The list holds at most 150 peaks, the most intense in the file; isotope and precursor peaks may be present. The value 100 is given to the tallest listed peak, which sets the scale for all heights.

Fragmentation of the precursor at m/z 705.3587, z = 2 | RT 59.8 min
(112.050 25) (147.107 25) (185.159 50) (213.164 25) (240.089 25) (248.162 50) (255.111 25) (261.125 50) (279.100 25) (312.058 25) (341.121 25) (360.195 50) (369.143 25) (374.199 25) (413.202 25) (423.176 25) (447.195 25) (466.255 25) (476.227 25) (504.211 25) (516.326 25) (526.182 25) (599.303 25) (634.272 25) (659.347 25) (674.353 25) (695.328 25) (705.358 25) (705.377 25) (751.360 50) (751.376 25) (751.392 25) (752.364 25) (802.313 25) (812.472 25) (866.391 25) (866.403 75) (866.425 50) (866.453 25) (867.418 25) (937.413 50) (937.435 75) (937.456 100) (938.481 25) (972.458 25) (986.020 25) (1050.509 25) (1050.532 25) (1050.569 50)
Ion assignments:
213.164,b(2)
248.162,y(2)
360.195,b(3)
447.195,int M(+15.99)LAD
659.347,b(6)
705.358,p^2
751.376,y(7)
866.403,y(8)
937.435,y(9)
1050.532,y(10)
Putative IDs:
1. VLM(+15.99)LADGNGQFTK (prob. 0.99)
PTMs: oxidation on M3
Error: +0.6 ppm
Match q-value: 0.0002
Protein's organism: Chlamydomonas reinhardtii
Order not fixed by the main ion series: V1-L2, G7-F11, T12-K13

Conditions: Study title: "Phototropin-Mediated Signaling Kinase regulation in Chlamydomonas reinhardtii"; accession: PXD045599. Species: Chlamydomonas reinhardtii. Proteolysis was carried out with trypsin. Mass spectrometer used: TripleTOF 5600.